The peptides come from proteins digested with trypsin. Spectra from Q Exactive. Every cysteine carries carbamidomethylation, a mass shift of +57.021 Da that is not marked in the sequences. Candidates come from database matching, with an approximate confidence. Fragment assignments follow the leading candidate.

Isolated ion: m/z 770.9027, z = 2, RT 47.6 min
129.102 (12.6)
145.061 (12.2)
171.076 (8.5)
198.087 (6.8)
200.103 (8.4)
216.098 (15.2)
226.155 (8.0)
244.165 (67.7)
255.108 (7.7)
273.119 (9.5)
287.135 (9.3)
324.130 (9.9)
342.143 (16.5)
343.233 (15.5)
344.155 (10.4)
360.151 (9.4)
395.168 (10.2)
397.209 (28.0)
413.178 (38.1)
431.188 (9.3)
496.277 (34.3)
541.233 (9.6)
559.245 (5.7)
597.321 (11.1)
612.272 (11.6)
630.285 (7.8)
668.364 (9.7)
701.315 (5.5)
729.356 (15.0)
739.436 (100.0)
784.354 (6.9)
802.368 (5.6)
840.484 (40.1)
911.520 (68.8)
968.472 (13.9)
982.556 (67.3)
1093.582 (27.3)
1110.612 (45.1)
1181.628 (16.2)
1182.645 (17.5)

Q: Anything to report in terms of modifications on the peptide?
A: Nope.

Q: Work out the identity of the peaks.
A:
244.165,y2
343.233,y3
739.436,y7
840.484,y8
911.520,y9
982.556,y10
1110.612,y11
145.061,b2
216.098,b3
273.119,b4
360.151,b5
431.188,b6
559.245,b7
630.285,b8
701.315,b9
802.368,b10
129.102,y1-H2O
226.155,y2-H2O
1093.582,y11-NH3
198.087,b3-H2O
255.108,b4-H2O
342.143,b5-H2O
413.178,b6-H2O
541.233,b7-H2O
612.272,b8-H2O
784.354,b10-H2O
200.103,internal AQ
287.135,internal SAQ
344.155,internal GSAQ
397.209,internal PGLE
496.277,internal PGLEV

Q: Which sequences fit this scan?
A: SGAGSAQAATPGLEVPK [confident, 99%]

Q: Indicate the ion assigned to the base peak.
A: The ion y7 accounts for m/z 739.436: the last 7 residues (PGLEVPK), charge 1+.